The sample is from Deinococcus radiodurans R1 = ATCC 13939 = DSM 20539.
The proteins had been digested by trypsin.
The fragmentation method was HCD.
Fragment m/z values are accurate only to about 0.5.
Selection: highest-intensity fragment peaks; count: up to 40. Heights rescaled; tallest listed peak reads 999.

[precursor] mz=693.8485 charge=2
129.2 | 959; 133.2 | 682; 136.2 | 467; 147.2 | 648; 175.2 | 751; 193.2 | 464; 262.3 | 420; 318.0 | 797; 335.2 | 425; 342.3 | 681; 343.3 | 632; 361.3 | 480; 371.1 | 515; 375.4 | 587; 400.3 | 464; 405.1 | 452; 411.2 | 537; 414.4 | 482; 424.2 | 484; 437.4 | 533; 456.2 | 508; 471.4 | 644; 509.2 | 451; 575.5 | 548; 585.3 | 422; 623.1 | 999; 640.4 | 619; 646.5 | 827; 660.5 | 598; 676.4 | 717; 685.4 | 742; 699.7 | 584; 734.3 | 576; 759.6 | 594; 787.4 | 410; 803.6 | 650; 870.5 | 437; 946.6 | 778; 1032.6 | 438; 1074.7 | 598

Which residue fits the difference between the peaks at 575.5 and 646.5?
Peak-to-peak difference 71.0; matches alanine (A), residue mass 71.0.

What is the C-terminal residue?
K, lysine.

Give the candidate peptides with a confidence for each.
GPGTEWIAAEVEK
Certainty: firm, 99%

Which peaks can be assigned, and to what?
147.2 = y(1); 375.4 = y(3); 575.5 = y(5); 646.5 = y(6); 759.6 = y(7); 1074.7 = y(9); 129.2 = y(1)-H2O